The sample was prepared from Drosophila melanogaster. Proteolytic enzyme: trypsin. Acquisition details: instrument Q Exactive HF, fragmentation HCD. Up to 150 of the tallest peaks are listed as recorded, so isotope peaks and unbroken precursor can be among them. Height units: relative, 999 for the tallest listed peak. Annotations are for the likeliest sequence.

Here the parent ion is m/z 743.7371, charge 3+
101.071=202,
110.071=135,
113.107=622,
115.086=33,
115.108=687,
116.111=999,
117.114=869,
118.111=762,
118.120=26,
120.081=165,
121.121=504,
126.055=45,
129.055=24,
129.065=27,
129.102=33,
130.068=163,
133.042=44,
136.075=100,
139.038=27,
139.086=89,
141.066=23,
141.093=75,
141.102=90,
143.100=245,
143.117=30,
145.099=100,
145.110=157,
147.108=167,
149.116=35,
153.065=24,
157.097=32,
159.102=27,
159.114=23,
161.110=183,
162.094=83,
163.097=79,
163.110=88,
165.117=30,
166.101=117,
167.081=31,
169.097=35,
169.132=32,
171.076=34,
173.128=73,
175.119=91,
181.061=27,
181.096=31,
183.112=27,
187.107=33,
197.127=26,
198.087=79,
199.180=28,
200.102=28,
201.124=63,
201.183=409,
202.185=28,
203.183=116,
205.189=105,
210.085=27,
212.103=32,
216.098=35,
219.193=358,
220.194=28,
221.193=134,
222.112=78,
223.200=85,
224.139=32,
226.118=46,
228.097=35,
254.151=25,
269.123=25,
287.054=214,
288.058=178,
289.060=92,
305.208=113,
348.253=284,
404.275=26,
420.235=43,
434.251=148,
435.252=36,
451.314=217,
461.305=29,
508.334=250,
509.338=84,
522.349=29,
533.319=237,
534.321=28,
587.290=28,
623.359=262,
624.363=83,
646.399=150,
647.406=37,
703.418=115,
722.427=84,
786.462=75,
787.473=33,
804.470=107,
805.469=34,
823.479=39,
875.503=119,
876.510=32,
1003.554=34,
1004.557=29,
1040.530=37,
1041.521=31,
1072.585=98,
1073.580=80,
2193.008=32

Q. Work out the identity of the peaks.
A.
imm Q	101.071
tag reporter	113.107
tag reporter	115.108
tag reporter	116.111
tag reporter	117.114
tag reporter	118.111
tag reporter	118.120
tag reporter	121.121
imm C(cam)	133.042
tag ion	305.208
b1	434.251
b1 13C	435.252
y1	451.314
y2	508.334
y2 13C	509.338
b2	533.319
b2 13C	534.321
y3	623.359
y3 13C	624.363
b3	646.399
b3 13C	647.406
b4	703.418
y4	722.427
b5-H2O	786.462
b5-H2O 13C	787.473
b5	804.470
b5 13C	805.469
y5	823.479
b6	875.503
b6 13C	876.510
b7	1003.554
b7 13C	1004.557
y7	1040.530
b8-H2O	1072.585
b8-H2O 13C	1073.580

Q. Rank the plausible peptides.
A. [iTRAQ8plex]-EVLGTAQSVGC[Carbamidomethyl]TVDGK[iTRAQ8plex]
Reliability: confident

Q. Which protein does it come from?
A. Large ribosomal subunit protein uL11 (RpL12, Q4V5X9), residues 273 to 288.

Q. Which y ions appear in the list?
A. y1, y2, y3, y4, y5 and y7.

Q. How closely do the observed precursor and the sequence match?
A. The calculated m/z equals 743.7383; accordingly, the error equals -1.7 ppm.